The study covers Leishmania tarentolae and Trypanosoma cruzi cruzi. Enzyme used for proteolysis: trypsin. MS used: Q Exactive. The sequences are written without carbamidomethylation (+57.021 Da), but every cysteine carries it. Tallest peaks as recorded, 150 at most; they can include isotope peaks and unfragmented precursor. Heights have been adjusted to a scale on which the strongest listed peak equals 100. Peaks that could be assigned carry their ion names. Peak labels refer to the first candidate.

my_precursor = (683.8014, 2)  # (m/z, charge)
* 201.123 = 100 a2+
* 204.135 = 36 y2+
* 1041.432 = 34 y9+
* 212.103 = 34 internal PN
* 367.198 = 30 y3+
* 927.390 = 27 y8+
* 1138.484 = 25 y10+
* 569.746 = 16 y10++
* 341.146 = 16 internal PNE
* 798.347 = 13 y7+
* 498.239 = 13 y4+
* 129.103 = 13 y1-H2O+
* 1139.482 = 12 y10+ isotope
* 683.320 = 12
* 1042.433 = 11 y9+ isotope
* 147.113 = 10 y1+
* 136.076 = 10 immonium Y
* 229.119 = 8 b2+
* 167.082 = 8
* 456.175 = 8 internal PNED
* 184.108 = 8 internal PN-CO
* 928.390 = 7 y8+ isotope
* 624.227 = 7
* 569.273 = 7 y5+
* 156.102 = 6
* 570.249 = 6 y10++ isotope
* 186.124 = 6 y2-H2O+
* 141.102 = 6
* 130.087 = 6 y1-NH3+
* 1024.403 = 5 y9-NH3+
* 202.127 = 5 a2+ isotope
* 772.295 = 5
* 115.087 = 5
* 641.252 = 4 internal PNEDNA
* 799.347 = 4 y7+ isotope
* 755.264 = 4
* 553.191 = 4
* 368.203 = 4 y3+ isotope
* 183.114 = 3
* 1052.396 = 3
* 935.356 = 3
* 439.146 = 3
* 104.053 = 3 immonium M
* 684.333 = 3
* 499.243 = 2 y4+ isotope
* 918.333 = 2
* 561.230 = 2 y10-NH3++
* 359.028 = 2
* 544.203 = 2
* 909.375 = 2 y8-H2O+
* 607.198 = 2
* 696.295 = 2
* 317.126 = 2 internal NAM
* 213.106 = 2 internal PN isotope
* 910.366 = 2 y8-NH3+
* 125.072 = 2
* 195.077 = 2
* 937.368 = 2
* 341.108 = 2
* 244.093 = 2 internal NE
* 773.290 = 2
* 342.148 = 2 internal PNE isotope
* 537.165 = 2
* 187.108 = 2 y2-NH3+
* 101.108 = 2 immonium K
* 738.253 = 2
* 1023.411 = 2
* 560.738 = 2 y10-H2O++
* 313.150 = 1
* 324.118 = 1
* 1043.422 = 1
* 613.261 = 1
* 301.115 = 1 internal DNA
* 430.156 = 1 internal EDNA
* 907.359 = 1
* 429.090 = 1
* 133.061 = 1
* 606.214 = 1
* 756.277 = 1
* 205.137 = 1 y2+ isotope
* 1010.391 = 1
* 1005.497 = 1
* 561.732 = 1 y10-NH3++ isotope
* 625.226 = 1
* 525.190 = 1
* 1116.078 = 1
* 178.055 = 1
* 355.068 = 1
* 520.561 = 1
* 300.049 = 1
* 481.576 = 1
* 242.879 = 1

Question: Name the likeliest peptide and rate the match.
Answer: DIPNEDNAMYGK
Confidence: confident, 99%
Runners-up: nothing close

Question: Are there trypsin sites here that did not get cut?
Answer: There are none.

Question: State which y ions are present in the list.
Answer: y1, y2, y3, y4, y5, y7, y8, y9 and y10.

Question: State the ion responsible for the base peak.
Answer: m/z 201.123 is labelled a2+, which refers to the first 2 residues (DI), charge 1+, minus CO.